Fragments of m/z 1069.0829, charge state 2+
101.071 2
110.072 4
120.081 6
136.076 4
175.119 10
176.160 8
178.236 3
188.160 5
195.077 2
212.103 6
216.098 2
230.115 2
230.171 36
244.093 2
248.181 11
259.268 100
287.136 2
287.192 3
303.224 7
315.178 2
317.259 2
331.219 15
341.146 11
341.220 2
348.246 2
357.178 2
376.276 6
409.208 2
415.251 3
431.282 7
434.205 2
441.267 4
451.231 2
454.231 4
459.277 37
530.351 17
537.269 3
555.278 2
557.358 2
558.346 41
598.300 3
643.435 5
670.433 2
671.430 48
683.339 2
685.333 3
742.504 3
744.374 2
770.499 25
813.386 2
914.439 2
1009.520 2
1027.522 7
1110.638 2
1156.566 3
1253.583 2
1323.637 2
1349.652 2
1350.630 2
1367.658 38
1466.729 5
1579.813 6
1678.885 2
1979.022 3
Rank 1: [TMT6plex]-TQVLVPNELTQSFFER
Confidence: 99%
Mods: a TMT 6/10/11-plex tag on the N-terminus
Molecular formula: C94[13C]4H154N23[15N]O29
Theoretical neutral mass: 2136.1418 Da
Precursor error: +4.4 ppm
Bond coverage: 13 of 15
Protein match: Protein RibT (ribT, P17622)
Species: Bacillus subtilis
Order not fixed by the main ion series: P6-N7, F14-E15
Ions assigned: 175.119 is y_1 | 451.231 is y_3 | 598.300 is y_4 | 685.333 is y_5 | 813.386 is y_6 | 914.439 is y_7 | 1027.522 is y_8 | 1156.566 is y_9 | 1367.658 is y_11 | 1466.729 is y_12 | 1579.813 is y_13 | 1678.885 is y_14 | 331.219 is b_1 | 459.277 is b_2 | 558.346 is b_3 | 671.430 is b_4 | 770.499 is b_5 | 1110.638 is b_8 | 287.136 is y_2-NH3 | 434.205 is y_3-NH3 | 1009.520 is y_8-H2O | 1253.583 is y_10-NH3 | 1349.652 is y_11-H2O | 1350.630 is y_11-NH3 | 441.267 is b_2-H2O | 303.224 is a_1 | 431.282 is a_2 | 530.351 is a_3 | 643.435 is a_4 | 742.504 is a_5 | 212.103 is internal PN | 216.098 is internal QS | 230.115 is internal TQ | 244.093 is internal NE | 341.146 is internal PNE | 341.220 is internal QVL | 357.178 is internal NEL | 454.231 is internal PNEL | 555.278 is internal PNELT | 683.339 is internal PNELTQ | 101.071 is immonium Q | 120.081 is immonium F | 230.171 is cleaved tag

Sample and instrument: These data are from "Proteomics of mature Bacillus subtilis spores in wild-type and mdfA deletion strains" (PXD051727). Material from Bacillus subtilis PY79 was analysed. The sample: strain: PY79; material: mature spores; extract: high pH reversed-phase peptide fraction; fraction: 5. Digestion protease: trypsin. What were the spectra measured on? Orbitrap Fusion.